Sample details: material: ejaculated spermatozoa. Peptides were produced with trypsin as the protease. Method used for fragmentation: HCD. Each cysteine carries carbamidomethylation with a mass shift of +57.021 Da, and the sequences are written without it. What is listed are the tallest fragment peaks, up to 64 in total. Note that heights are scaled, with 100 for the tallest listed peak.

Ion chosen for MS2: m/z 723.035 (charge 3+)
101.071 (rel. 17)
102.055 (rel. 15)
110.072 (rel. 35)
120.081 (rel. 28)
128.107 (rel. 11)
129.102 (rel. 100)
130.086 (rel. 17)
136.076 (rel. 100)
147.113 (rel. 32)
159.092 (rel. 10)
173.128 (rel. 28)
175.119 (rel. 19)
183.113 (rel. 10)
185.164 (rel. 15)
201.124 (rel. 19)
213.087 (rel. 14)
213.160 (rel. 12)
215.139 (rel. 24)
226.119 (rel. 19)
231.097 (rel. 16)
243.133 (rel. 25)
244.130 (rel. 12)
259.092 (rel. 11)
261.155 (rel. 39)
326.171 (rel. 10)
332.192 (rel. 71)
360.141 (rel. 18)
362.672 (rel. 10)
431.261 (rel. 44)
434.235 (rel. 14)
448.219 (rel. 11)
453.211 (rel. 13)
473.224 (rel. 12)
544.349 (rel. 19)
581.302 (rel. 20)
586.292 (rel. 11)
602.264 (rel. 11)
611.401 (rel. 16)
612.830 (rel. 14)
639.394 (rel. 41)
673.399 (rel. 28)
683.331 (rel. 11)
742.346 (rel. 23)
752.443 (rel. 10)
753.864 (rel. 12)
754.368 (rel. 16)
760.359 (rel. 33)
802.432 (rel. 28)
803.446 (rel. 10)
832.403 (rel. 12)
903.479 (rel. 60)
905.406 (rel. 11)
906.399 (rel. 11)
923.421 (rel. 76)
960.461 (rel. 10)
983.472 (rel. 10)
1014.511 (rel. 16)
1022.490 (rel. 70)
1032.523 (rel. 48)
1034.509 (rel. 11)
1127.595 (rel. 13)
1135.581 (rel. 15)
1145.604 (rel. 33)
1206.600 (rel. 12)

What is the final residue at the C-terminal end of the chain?
K (lysine).

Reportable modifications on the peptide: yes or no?
Yes. Modification list: deamidation on Q12.

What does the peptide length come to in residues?
The peptide is 20 residues long.

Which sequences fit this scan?
KQGGSQSSYVLQ[Deamidated]TEELVANK
ID confidence: almost certain, 99%

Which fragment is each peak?
- y1, 147.11
- y2, 261.16
- y3, 332.19
- y4, 431.26
- y5, 544.35
- y7, 802.43
- y8, 903.48
- y9, 1032.52
- y10, 1145.60
- b6, 586.29
- b8, 760.36
- b9, 923.42
- b10, 1022.49
- b11, 1135.58
- b13(2+), 683.33
- y1-H2O, 129.10
- y1-NH3, 130.09
- y2-NH3, 244.13
- y9-H2O, 1014.51
- y10-H2O, 1127.60
- b2-H2O(2+), 120.08
- b8-H2O, 742.35
- b9-H2O, 905.41
- b9-NH3, 906.40
- b9-H2O(2+), 453.21
- internal VL-CO, 185.16
- internal Q[Deamidated]T-H2O, 213.09
- internal VL, 213.16
- internal LQ[Deamidated]-CO, 215.14
- internal Q[Deamidated]T, 231.10
- internal LQ[Deamidated], 243.13
- internal EE, 259.09
- internal Q[Deamidated]TE, 360.14
- internal LQ[Deamidated]TE, 473.22
- immonium Q, 101.07
- immonium E, 102.06
- immonium Y, 136.08

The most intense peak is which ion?
At m/z 136.076 the ion is immonium Y, which denotes the immonium ion of tyrosine.

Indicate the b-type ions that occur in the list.
b6, b8, b9, b10, b11 and b13.

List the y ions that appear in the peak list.
y1, y2, y3, y4, y5, y7, y8, y9 and y10.

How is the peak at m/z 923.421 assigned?
The peak at m/z 923.421 is b9: the first 9 residues (KQGGSQSSY), charge 1+.